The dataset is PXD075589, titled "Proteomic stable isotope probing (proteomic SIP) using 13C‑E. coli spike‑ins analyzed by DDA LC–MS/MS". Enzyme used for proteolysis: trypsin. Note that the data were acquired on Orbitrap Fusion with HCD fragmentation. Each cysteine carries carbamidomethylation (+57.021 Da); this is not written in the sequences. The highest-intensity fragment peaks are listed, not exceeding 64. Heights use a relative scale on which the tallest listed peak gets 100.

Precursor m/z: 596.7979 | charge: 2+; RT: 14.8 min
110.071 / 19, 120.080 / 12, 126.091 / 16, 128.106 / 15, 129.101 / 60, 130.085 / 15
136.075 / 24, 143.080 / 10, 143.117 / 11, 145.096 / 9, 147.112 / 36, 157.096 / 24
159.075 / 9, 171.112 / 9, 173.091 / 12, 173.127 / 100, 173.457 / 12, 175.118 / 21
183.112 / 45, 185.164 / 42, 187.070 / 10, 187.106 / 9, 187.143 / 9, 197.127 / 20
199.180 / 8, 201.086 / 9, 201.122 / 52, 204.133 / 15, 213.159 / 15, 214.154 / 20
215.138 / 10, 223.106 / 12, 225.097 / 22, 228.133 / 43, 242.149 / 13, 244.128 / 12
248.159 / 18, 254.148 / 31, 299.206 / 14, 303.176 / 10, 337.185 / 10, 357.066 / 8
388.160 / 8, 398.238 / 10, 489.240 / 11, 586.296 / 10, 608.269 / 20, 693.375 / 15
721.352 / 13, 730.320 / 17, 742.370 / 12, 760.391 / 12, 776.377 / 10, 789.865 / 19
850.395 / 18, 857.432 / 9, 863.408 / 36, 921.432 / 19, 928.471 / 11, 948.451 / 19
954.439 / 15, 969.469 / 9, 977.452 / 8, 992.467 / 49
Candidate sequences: {"VTAAEINEAM(+15.99)K": "99%"}
Modifications: oxidation on M10 | Formula: C49H85N13O19S | Theoretical neutral mass: 1191.5805 Da | Error: +0.6 ppm | Share of listed intensity explained: 40% | Bonds covered: 6 of 10 | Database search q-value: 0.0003 | Observed mass: 1191.581 Da | Order not fixed by the main ion series: V1-T2, N7-M10
Peak labels: 173.127 (a2) | 129.101 (y1-H2O) | 201.122 (b2) | 992.467 (y9) | 183.112 (b2-H2O) | 147.112 (y1) | 254.148 (b3-H2O) | 608.269 (y5) | 921.432 (y8) | 850.395 (y7) | 130.085 (y1-NH3) | 721.352 (y6) | 244.128 (int(TAA)) | 928.471 (y9-CH4SO) | 857.432 (y8-CH4SO)